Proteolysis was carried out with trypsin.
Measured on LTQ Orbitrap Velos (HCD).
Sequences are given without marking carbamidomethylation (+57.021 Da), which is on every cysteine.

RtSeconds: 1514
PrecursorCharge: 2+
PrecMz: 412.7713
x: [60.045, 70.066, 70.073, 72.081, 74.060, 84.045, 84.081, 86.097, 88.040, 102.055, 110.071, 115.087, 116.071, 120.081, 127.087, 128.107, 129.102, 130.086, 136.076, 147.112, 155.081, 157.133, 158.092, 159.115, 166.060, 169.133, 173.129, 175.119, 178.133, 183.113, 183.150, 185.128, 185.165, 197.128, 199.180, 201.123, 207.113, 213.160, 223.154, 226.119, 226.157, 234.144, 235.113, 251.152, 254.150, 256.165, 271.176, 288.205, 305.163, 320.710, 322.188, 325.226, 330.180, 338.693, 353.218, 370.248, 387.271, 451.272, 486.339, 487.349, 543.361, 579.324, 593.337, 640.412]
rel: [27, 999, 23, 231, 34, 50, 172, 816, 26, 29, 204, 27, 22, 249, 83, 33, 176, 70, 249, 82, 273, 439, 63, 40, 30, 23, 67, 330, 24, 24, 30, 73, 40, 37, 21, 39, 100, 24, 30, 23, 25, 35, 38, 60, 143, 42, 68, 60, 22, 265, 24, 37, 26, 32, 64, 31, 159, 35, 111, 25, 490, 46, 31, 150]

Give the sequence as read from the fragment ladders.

For the precursor at m/z 412.7713 in charge state 2+, the neutral mass is 823.528 Da.

The y ladder begins at 19.018 (water plus a proton) and is read from the C-terminus:
y1 175.119: +156.101 = R
y2 288.205: +113.086 = L/I
y3 387.271: +99.066 = V
y4 486.339: +99.068 = V
y5 543.361: +57.022 = G
y6 640.412: +97.051 = P
Last y -> MH+ (whole peptide): 184.12 = a gap, perhaps A + L/I

Together the steps give <184.12>PGVVLR, with each open stretch written as its mass. I and L are not distinguished.

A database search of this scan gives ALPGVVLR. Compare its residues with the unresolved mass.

AL weighs 184.121, for the gap of 184.12.
Calculated mass 823.528 Da; observed 823.528 Da.

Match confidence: 0.99
Fragment matches: imm(P) 70.066, imm(L/I) 86.097, y5 543.361, a2 157.133, y1 175.119, int PG 155.081, y6^2+ 320.710, imm(V) 72.081, y3 387.271, y6 640.412, int PGV 254.150, y4 486.339, int PG-CO 127.087, b2 185.128, y2-NH3 271.176, int PGVV 353.218, y1-NH3 158.092, y2 288.205, int GVV 256.165, int VL-CO 185.165, y3-NH3 370.248, int VL 213.160